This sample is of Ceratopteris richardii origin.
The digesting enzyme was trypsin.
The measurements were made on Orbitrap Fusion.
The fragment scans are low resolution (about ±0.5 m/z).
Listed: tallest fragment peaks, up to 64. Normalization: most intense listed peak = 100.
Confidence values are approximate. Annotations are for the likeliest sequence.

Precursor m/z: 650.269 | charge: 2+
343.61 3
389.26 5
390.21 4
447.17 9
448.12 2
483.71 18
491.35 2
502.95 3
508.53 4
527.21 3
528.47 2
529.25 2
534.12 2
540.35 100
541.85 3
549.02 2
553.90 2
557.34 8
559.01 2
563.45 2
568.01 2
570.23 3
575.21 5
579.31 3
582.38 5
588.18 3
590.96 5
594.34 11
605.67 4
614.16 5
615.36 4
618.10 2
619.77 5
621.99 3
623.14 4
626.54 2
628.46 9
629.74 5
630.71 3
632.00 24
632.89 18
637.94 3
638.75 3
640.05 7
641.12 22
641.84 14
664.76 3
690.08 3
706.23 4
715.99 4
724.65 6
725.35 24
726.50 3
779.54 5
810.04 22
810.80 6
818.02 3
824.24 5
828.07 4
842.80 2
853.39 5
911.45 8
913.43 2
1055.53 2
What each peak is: 390.21 y3+, 447.17 y4+, 594.34 y5+, 725.35 y6+, 911.45 y7+, 389.26 b4+, 575.21 b5+, 706.23 b6+, 853.39 b7+, 641.12 parent-H2O++, 448.12 y4+ isotope, 726.50 y6+ isotope
Peptide candidates:
1. DGDTWMFGNEK - very high
Mods: none | Chemical formula: C56H78N14O20S | Cleavages seen: 5 of 10 | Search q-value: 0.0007 | From protein: hydroxyacylglutathione hydrolase (KP509_24G057400, A0A8T2RV54) | Taxon: Ceratopteris richardii | Observed mass: 1298.523 Da | Residues the ladder does not order: D1-T4, N9-K11